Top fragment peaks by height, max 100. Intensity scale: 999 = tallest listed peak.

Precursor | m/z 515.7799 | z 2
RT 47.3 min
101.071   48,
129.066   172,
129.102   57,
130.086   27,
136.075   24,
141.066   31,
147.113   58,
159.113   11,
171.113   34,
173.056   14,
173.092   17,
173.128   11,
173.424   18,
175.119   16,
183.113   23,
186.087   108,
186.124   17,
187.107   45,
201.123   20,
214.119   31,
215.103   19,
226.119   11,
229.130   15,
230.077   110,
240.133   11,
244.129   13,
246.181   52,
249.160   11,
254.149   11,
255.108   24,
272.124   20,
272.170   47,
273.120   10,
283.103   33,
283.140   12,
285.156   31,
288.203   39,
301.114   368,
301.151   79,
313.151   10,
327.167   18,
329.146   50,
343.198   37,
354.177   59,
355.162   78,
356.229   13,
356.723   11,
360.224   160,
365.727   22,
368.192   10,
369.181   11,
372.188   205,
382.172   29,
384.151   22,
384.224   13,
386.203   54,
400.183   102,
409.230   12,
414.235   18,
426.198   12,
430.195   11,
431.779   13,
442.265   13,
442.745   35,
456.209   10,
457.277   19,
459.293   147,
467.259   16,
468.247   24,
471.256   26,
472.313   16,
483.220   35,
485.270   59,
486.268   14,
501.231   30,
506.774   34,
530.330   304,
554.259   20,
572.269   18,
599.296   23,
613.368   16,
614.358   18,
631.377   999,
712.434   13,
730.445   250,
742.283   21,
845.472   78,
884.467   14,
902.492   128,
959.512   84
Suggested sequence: AGGDVTAVNVK
Posterior probability: 99%
Also possible: none close
Mods: none | Calculated mass: 1029.5455 Da | Cleavages seen: 10 of 10 | Order not fixed by the main ion series: none
Assignments:
631.38	y6
301.11	b4
530.33	y5
730.45	y7
372.19	a5
129.07	b2
360.22	y3
459.29	y4
902.49	y9
230.08	int. GGD
186.09	b3
400.18	b5
959.51	y10
845.47	y8
147.11	y1
129.10	y1-18
386.20	int. TAVN
246.18	y2
329.15	int. GGDV
101.07	a2
187.11	int. DV-28
343.20	y3-17
483.22	b6-18
442.75	y9-18^2
506.77	p-18^2
171.11	int. AV
283.10	b4-18
214.12	int. VN
285.16	int. AVN
501.23	b6
382.17	b5-18
130.09	y1-17
471.26	y10-18^2
183.11	int. VT-18
365.73	y7^2
554.26	b7-18
272.12	int. GDV
201.12	int. VT
215.10	int. DV
572.27	b7
414.24	y8-18^2
173.09	int. TA
186.12	int. VN-28
613.37	y6-18
173.06	int. GD
442.27	y4-17
712.43	y7-18
384.22	int. AVNV
356.72	y7-18^2
173.13	int. VT-28
273.12	a4

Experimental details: Sample details: material: cell lysate; treatment: vehicle (DMSO); time: 4 h. Protein digestion was performed with trypsin. These spectra were measured on Orbitrap Fusion.